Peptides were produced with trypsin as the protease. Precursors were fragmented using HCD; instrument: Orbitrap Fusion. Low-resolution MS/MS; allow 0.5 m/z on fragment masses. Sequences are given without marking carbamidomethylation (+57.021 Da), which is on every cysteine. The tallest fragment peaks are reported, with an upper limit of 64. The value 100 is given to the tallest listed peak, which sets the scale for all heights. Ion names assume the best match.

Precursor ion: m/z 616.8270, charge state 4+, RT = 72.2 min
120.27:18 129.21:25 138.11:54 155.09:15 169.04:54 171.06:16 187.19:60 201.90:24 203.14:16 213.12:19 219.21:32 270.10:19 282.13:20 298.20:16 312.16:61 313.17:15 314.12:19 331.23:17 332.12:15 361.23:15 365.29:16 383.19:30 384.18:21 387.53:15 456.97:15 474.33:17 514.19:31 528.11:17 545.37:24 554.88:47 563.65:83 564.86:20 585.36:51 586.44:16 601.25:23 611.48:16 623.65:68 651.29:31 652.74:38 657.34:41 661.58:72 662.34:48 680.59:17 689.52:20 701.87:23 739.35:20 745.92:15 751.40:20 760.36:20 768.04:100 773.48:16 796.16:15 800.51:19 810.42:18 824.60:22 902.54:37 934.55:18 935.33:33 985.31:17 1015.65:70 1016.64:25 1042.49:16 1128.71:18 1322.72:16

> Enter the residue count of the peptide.
Its length is 24 residues.

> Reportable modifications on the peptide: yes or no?
No reportable modification.

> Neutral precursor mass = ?
2463.279 Da, i.e. (m/z − 1.00728) × 4.

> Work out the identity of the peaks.
514.19: y4
331.23: y5 2+
1128.71: y10
934.55: y18 2+
623.65: y18 3+
985.31: y19 2+
657.34: y19 3+
383.19: b4
751.40: b8
745.92: b16 2+
902.54: b19 2+
187.19: a2
312.16: y2 or b3

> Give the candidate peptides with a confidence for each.
DVPALTPGDAASLKPGTVLFSDHR (very high, 99%)

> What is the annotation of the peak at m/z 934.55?
The peak at m/z 934.55 is y18 2+: the last 18 residues (PGDAASLKPGTVLFSDHR), charge 2+.

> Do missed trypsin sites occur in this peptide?
None present.

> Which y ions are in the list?
y4, y5, y10, y18 and y19.